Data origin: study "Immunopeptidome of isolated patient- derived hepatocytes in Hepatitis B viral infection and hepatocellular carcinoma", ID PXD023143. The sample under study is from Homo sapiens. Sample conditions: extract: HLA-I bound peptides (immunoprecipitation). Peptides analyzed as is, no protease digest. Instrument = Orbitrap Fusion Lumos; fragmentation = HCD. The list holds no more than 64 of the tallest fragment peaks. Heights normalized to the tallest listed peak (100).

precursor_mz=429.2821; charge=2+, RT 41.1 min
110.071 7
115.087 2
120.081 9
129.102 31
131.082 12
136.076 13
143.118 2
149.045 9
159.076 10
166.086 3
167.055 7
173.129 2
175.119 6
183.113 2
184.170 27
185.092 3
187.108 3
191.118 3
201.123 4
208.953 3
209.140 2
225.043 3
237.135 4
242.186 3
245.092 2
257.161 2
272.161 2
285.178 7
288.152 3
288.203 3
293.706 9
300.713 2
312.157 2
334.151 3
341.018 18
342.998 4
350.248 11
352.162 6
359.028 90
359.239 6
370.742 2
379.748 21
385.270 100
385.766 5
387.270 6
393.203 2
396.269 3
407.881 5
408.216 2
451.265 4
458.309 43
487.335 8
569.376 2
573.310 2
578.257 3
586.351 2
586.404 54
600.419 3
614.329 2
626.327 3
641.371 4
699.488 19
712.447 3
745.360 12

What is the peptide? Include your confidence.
{"SAIKALRV": 0.99}

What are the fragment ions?
a2 (131.082), b2 (159.076), y2-NH3 (257.161), b3 (272.161), y5++ (293.706), y6++ (350.248), b7++ (370.742), y7++ (385.766), y3 (387.270), y4 (458.309), y5-NH3 (569.376), y5 (586.404), y6 (699.488)

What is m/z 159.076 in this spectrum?
Assignment for m/z 159.076: b2, i.e. the first 2 residues (SA), charge 1+.

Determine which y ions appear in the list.
y3, y4, y5, y6 and y7.

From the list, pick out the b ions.
b2, b3 and b7.

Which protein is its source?
Anaphase-promoting complex subunit 2 (ANAPC2, Q9UJX6), residues 402 to 409.